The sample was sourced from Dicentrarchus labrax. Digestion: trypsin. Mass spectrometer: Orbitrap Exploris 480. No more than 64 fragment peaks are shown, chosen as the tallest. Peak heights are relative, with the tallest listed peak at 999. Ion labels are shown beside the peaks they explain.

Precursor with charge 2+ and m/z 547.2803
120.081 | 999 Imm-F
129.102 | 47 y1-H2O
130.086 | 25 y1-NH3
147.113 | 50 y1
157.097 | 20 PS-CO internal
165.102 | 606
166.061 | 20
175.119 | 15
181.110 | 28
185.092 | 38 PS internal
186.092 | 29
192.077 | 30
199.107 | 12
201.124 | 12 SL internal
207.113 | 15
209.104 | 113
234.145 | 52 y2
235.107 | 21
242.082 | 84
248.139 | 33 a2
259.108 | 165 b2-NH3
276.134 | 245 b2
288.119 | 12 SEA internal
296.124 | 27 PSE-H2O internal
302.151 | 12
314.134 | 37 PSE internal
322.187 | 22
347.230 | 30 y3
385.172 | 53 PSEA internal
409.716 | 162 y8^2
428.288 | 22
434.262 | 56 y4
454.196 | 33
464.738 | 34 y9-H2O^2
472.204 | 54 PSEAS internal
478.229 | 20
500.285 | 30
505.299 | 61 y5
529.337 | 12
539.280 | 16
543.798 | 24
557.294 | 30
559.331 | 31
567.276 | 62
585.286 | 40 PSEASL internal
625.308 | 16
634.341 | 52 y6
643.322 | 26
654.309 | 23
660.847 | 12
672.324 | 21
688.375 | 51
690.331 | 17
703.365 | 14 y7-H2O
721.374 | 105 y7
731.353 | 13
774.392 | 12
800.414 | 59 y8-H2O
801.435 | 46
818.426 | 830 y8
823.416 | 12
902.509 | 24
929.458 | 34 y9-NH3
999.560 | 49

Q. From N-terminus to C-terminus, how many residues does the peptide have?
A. It has 10 residues.

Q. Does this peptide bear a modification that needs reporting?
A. No, none to report.

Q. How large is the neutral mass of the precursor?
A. It is 1092.546 Da, since (m/z − 1.00728) × 2 gives that value.

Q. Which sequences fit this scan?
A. FQPSEASLSK, confident
Likely co-fragmented peptide: AHISFSPTLEQQRK/3 at m/z 547.96, with b2 at 209.10 | b3 at 322.19 | y4 at 559.33 | b6 at 643.32 | y5 at 688.38 | y7 at 902.51 | y8 at 999.56